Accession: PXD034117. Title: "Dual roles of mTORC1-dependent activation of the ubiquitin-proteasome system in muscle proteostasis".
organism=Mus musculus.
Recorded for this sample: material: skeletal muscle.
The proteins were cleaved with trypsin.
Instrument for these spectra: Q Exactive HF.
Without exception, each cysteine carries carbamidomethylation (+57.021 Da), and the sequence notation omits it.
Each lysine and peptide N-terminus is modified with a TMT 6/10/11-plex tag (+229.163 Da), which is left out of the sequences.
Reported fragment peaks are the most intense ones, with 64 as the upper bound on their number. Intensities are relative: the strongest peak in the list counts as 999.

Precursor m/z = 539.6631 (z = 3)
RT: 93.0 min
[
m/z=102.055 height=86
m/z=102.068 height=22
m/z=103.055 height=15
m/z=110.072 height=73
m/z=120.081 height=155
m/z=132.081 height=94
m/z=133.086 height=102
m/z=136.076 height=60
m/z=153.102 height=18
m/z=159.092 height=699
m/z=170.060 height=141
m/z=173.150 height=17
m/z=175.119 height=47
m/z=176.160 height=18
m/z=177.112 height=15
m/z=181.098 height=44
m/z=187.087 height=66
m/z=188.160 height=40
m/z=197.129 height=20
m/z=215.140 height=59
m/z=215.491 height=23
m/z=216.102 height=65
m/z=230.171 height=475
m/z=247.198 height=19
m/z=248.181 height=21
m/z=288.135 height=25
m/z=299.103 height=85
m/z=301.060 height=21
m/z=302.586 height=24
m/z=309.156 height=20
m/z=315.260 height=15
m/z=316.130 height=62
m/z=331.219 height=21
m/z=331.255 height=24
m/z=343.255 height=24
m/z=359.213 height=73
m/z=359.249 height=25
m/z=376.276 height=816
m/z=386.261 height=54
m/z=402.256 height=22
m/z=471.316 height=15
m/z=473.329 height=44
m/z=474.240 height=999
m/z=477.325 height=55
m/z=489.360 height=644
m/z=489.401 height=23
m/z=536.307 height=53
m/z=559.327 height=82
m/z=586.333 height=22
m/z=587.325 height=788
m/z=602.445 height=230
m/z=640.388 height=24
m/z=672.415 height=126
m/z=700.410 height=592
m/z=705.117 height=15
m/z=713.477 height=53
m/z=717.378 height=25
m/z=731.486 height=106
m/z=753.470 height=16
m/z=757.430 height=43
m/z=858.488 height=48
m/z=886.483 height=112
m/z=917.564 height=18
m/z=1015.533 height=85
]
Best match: EDLIWEILK [high, 99%]
Molecular formula: C71[13C]8H127N13[15N]2O20 | Mass error: +5.2 ppm | Explained intensity: 78% | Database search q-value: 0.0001 | Order not fixed by the main ion series: none
Fragment matches:
- b2, 474.240
- y1, 376.276
- b3, 587.325
- immonium W, 159.092
- y2, 489.360
- b4, 700.410
- tag ion, 230.171
- y3, 602.445
- a4, 672.415
- b5, 886.483
- y4, 731.486
- immonium E, 102.055
- b6, 1015.533
- a3, 559.327
- b1, 359.213
- internal-WE, 316.130
- y4-H2O, 713.477
- a5, 858.488
- y1-NH3, 359.249
- internal-WE-CO, 288.135
- a1, 331.219
- y5, 917.564